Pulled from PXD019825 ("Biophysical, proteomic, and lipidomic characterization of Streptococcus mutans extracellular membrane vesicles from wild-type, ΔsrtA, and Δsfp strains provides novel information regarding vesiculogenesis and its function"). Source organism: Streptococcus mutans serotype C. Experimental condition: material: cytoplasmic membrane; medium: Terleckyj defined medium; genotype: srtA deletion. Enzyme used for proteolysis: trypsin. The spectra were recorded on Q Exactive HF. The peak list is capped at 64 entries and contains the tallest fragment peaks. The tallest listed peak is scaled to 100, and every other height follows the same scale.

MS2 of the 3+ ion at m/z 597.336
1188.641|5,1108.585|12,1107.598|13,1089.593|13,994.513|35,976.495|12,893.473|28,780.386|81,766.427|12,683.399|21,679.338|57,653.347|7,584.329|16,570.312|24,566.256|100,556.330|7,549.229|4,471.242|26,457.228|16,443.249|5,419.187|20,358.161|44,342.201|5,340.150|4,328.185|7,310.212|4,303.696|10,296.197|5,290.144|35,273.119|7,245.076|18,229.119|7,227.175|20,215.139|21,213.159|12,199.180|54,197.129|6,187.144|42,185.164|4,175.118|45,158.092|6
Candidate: ILEDIVLTLTLFEDR
Certainty: high
Modified residues: none | Theoretical neutral mass: 1788.9873 Da | Protein: CRISPR-associated endonuclease Cas9 (cas9, Q8DTE3) | Precursor neutral mass: 1788.986 Da | Order not shown by the fragments: E3-D4
Ions assigned: y1-17 158.092, y1 175.118, int. IV-28 185.164, int. LT-28 187.144, int. LT-18 197.129, a2 199.180, int. IV 213.159, int. LT 215.139, b2 227.175, int. DI 229.119, int. ED 245.076, y2-17 273.119, y2 290.144, int. DIV 328.185, int. LED-18 340.150, int. LED 358.161, y3 419.187, a4 443.249, int. EDIV 457.228, b4 471.242, y4-17 549.229, a5 556.330, y4 566.256, b5 584.329, y5 679.338, b6 683.399, y6 780.386, y7 893.473, y8-18 976.495, y8 994.513, y9-18 1089.593, y9 1107.598